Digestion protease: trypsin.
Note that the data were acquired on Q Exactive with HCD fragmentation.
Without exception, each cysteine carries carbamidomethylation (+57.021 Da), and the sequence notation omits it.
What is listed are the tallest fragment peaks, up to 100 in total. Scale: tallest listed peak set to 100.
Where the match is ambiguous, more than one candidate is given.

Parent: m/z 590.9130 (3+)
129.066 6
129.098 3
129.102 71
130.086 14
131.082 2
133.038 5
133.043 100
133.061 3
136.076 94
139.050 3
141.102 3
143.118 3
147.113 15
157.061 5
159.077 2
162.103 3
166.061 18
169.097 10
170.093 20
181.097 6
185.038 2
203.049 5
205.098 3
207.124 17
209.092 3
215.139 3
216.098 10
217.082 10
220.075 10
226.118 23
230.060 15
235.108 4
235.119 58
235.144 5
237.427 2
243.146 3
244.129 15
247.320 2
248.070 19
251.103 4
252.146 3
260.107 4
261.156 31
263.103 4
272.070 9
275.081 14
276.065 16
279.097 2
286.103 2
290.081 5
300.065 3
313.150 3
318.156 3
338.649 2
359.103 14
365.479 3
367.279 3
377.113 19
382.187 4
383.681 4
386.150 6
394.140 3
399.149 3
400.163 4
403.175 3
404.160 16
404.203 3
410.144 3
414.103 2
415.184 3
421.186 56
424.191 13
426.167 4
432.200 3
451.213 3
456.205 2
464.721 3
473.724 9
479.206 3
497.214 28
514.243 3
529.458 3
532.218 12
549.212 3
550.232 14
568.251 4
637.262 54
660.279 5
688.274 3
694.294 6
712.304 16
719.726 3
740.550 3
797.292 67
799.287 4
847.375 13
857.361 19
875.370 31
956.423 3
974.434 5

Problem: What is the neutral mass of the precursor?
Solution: Multiplying (m/z − 1.00728) by 3 gives a neutral mass of 1769.717 Da.

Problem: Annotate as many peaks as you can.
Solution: y1 = 147.113, y2 = 261.156, y2^2 = 131.082, y3 = 421.186, y4 = 550.232, y5 = 637.262, y6 = 797.292, y6^2 = 399.149, y14^2 = 857.361, b3 = 216.098, b4 = 313.150, b7 = 712.304, b8 = 875.370, b9 = 974.434, y1-H2O = 129.102, y1-NH3 = 130.086, y2-H2O = 243.146, y2-NH3 = 244.129, y3-H2O = 403.175, y3-NH3 = 404.160, y4-H2O = 532.218, b5-H2O = 432.200, b7-H2O = 694.294, b9-H2O = 956.423, a8 = 847.375, internal GT = 159.077, internal PH-CO = 207.124, internal SE = 217.082, internal CS-CO = 220.075, internal CS-H2O = 230.060, internal FD-CO = 235.108, internal PH = 235.119, internal CS = 248.070, internal DY-CO = 251.103, internal VC = 260.107, internal FD = 263.103, internal EC-H2O = 272.070, internal CN = 275.081, internal DY = 279.097, internal EC = 290.081, internal CSE-H2O = 359.103, internal CSE = 377.113, internal PHF = 382.187, internal HFD = 400.163, internal FDY = 426.167, internal PHFD = 497.214, internal PHFDY = 660.279, Imm-C(cam) = 133.043, Imm-Y = 136.076

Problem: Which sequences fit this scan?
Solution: GGTPHFDYVCSECNK, 99%

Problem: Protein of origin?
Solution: 6,7-dimethyl-8-ribityllumazine synthase (ribE, A0A191W5V5), residues 85 to 99.

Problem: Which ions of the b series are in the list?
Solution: b3, b4, b7, b8 and b9.